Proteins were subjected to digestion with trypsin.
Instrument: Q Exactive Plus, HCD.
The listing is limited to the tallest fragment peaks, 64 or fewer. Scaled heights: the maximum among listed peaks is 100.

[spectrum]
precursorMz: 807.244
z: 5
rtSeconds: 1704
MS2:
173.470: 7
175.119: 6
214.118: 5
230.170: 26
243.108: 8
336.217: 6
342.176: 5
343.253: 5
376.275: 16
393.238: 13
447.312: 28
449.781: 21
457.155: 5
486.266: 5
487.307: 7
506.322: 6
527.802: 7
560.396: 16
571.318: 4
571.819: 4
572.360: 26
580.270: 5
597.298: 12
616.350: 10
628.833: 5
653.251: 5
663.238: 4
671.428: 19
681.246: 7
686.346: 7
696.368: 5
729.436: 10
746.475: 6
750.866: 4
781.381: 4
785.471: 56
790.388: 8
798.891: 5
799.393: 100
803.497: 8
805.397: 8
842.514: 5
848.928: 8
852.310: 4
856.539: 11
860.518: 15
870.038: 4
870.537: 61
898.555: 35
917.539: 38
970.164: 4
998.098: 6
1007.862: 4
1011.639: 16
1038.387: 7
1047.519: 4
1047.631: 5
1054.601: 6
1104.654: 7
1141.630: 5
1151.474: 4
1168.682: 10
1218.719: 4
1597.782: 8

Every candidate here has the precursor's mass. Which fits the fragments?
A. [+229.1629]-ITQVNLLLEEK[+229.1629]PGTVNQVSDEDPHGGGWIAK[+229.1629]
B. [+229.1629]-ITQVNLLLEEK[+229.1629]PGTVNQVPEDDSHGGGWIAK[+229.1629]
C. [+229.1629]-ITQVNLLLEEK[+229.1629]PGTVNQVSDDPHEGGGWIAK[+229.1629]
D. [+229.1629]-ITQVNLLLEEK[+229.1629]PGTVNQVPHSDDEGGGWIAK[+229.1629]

B, that is, [+229.1629]-ITQVNLLLEEK[+229.1629]PGTVNQVPEDDSHGGGWIAK[+229.1629]. Ion matches (b and y): 25 for A, 30 for B, 23 for C and 24 for D.

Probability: 99%
Identified fragments:
int(VN): 214.118
cleaved tag: 230.170
int(NQ): 243.108
int(QVN): 342.176
b1: 343.253
y1: 376.275
y2: 447.312
int(PEDD): 457.155
int(EK[+229.1629]): 487.307
y8^2+: 527.802
y3: 560.396
y9^2+: 571.318
y9^2+ isotope: 571.819
b3: 572.360
int(PGTVNQ): 597.298
int(EEK[+229.1629]): 616.350
y10^2+: 628.833
b4: 671.428
int(PEDDSH): 681.246
y11^2+: 686.346
int(LEEK[+229.1629]): 729.436
y4: 746.475
y12^2+: 750.866
b5: 785.471
y13-H2O^2+: 790.388
y13^2+: 799.393
y5: 803.497
y14^2+: 848.928
y6: 860.518
b11^2+: 870.537
b6: 898.555
y7: 917.539
y23^3+: 970.164
b14^2+: 998.098
y24^3+: 1007.862
b7: 1011.639
b15^2+: 1047.631
y8: 1054.601
b16^2+: 1104.654
y9: 1141.630
b17^2+: 1168.682
y13: 1597.782